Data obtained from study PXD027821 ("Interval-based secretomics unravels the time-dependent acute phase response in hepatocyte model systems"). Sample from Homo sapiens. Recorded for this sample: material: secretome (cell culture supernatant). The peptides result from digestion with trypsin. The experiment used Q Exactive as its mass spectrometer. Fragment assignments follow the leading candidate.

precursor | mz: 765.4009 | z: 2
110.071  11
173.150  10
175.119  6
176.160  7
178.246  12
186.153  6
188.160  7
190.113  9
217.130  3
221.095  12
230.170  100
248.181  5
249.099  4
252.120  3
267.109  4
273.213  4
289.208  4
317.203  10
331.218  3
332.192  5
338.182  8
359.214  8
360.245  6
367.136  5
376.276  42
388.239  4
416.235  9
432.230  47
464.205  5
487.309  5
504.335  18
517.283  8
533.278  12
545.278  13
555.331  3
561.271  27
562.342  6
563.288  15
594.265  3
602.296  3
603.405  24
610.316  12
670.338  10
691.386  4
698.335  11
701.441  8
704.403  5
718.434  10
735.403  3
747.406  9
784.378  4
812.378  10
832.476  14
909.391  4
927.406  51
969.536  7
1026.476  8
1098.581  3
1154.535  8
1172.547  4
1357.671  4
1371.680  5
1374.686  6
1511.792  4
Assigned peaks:
y1: 376.276
y2: 504.335
y3: 603.405
y4: 718.434
y5: 832.476
y6: 969.536
y7: 1098.581
b1: 317.203
b2: 432.230
b3: 561.271
b4: 698.335
b5: 812.378
b6: 927.406
b6++: 464.205
b7: 1026.476
b8: 1154.535
y2-NH3: 487.309
b6-H2O: 909.391
a1: 289.208
a3: 533.278
a4: 670.338
a5: 784.378
EH-H2O internal: 249.099
EH internal: 267.109
HND internal: 367.136
immonium H: 110.071
tag ion: 230.170
Candidate peptides:
- (tmt)-SDEHNDVQK(tmt) 99%
Modifications: a TMT 6/10/11-plex tag on the N-terminus and a TMT 6/10/11-plex tag on K9 | Intensity explained: 65% | Bond coverage: 8 of 8 | Organism: Homo sapiens | Neutral mass: 1528.787 Da